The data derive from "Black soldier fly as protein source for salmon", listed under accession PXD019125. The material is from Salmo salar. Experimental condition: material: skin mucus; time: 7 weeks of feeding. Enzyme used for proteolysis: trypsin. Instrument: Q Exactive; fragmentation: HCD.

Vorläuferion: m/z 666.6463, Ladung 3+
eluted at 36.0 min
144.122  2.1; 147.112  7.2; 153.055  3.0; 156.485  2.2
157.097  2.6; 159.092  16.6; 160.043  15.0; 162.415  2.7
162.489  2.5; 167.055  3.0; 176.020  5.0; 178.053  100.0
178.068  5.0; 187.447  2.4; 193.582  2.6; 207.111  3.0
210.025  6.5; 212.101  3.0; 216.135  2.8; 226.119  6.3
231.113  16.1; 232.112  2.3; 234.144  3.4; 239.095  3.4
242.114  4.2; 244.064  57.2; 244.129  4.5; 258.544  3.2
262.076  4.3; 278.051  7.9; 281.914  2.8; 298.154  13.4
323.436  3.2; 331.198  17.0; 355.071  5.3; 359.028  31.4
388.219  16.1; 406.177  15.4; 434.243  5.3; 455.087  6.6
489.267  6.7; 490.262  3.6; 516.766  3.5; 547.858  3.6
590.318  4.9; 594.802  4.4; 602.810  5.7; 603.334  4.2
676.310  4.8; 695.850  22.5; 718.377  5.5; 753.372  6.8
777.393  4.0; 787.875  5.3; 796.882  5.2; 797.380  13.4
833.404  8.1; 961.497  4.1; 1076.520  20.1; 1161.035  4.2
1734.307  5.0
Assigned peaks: {"147.112": "y1", "234.144": "y2", "331.198": "y3", "388.219": "y4", "489.267": "y5", "590.318": "y6", "718.377": "y7", "833.404": "y8", "961.497": "y9", "1076.520": "y10", "602.810": "y11^2+", "695.850": "y12^2+", "753.372": "y13^2+", "796.882": "y14^2+", "406.177": "b3", "216.135": "y2-H2O", "157.097": "y3-H2O^2+", "787.875": "y14-H2O^2+", "231.113": "a2", "242.114": "internal-GPS", "159.092": "W immonium"}
Putative peptide: (-17.03)-QFFSDWKDKDQTTGPSK
Certainty: confident
Formula: C90H128N22O30 | Matched intensity: 35% | Cleavages seen: 14 of 16 | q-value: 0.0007 | Observed mass: 1996.917 Da | Stretches of unproven order: Q1-F3